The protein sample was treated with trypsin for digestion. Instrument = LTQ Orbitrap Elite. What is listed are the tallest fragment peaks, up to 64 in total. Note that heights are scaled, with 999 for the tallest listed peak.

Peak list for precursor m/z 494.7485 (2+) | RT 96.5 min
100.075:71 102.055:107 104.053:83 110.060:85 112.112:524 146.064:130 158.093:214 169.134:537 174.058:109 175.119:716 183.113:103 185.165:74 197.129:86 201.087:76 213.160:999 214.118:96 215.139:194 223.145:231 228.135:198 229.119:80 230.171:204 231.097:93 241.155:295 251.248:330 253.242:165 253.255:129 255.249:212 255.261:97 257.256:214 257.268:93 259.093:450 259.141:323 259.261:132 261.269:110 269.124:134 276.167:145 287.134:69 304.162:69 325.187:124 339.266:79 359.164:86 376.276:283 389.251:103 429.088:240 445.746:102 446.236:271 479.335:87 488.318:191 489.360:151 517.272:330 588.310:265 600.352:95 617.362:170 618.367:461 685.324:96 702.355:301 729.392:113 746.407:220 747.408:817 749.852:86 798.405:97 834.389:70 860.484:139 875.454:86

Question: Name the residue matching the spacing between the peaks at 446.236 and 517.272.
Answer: With a residue mass of 71.037, alanine (A) matches the gap of 71.036.

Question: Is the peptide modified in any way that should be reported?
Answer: Yes: acetylation on the N-terminus.

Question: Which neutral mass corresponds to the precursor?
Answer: (m/z − 1.00728) × 2 = 987.482 Da.

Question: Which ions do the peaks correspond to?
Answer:
| m/z | ion |
|---|---|
| 175.119 | y1 +R |
| 304.162 | y2 +E |
| 446.236 | y4 +AA |
| 517.272 | y5 +A |
| 259.141 | y5++ |
| 588.310 | y6 +A |
| 702.355 | y7 +N |
| 174.058 | b1 +[+42.0106]-M |
| 158.093 | y1-NH3 |
| 287.134 | y2-NH3 |
| 798.405 | y8-NH3 |
| 146.064 | a1 |
| 214.118 | int. AAA |
| 102.055 | immonium E |
| 104.053 | immonium M |

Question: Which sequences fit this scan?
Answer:
- [+42.0106]-MLNAAAAER, 99%

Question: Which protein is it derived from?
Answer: Methyltransferase-like 26 (A0A3Q2G265), residues 1 to 9.

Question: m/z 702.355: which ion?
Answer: The peak at m/z 702.355 comes from y7, that is, the last 7 residues (NAAAAER), charge 1+.

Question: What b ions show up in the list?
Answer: b1.

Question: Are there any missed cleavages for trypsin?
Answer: Missed sites: 0.